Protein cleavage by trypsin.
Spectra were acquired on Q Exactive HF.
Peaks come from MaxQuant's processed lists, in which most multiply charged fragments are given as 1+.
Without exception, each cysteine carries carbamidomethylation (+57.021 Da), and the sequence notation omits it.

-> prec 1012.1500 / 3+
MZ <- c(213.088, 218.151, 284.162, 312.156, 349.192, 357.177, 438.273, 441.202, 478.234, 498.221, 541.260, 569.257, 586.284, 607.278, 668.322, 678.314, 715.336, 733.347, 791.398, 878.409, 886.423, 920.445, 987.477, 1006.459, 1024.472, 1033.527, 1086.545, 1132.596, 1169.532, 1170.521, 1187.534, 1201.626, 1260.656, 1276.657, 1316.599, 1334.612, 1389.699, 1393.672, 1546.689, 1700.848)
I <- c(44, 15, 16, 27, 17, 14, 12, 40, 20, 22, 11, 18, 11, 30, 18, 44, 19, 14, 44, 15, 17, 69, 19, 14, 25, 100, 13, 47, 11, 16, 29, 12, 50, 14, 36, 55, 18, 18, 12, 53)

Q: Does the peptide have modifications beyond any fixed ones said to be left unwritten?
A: Modifications to report: none.

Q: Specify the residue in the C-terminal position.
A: Lysine, symbol K.

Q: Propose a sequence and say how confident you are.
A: AGTSPATFYQYFPDVEGAVLEIAEEMAK
Match confidence: 99%

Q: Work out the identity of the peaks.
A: 218.151 is y2; 349.192 is y3; 478.234 is y4; 607.278 is y5; 678.314 is y6; 791.398 is y7; 920.445 is y8; 1033.527 is y9; 1132.596 is y10; 1260.656 is y12; 1389.699 is y13; 1700.848 is y16; 586.284 is b7; 733.347 is b8; 1024.472 is b10; 1187.534 is b11; 1334.612 is b12; 1546.689 is b14; 715.336 is b8-H2O; 878.409 is b9-H2O; 1169.532 is b11-H2O; 1170.521 is b11-NH3; 1316.599 is b12-H2O; 213.088 is internal PD; 312.156 is internal PDV; 357.177 is internal TSPA; 441.202 is internal PDVE; 498.221 is internal PDVEG; 569.257 is internal PDVEGA

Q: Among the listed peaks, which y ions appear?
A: y2, y3, y4, y5, y6, y7, y8, y9, y10, y12, y13 and y16.

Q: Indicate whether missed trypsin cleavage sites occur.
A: Missed sites: 0.

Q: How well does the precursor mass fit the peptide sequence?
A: m/z (calc) = 1012.1512; error = -1.2 ppm.

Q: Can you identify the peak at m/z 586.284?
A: m/z 586.284 corresponds to b7, i.e. the first 7 residues (AGTSPAT), charge 1+.